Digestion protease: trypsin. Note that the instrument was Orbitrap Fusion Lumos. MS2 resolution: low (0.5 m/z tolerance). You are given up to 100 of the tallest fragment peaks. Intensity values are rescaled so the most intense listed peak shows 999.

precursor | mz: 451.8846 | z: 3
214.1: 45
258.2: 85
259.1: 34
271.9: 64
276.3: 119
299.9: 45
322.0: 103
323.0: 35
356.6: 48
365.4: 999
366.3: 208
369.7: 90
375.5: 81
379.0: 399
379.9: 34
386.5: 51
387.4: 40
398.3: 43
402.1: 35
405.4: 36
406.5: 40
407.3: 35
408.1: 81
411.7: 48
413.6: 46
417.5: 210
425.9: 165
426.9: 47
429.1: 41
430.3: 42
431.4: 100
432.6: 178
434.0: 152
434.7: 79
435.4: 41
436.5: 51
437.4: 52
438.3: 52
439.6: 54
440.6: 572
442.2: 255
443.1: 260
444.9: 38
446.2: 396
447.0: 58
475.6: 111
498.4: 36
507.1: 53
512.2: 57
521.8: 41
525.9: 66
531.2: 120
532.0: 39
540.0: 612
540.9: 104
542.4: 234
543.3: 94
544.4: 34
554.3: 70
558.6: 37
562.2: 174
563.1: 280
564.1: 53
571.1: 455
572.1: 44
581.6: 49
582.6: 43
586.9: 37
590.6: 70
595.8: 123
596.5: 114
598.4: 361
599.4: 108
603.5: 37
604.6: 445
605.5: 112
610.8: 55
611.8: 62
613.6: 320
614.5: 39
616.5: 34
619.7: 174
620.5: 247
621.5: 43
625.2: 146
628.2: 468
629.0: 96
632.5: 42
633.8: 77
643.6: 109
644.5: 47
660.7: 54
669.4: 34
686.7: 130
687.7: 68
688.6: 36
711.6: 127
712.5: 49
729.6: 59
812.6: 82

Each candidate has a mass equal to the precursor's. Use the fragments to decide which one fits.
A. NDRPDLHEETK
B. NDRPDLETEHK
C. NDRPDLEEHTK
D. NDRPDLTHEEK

Option D. Matches (b and y ions) = 12 for A, 13 for B, 12 for C and 20 for D.

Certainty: confident
Ions assigned: {"258.2": "y(2)-18", "276.3": "y(2)", "379.0": "y(6)(2+)", "405.4": "y(3)", "446.2": "prec-18(3+)", "475.6": "b(8)(2+)", "540.0": "b(9)(2+)", "542.4": "y(4)", "543.3": "y(4) iso1", "563.1": "y(9)(2+)", "598.4": "b(5)", "599.4": "b(5) iso1", "604.6": "b(10)(2+)", "620.5": "y(10)(2+)", "643.6": "y(5)", "644.5": "y(5) iso1", "711.6": "b(6)", "712.5": "b(6) iso1", "812.6": "b(7)"}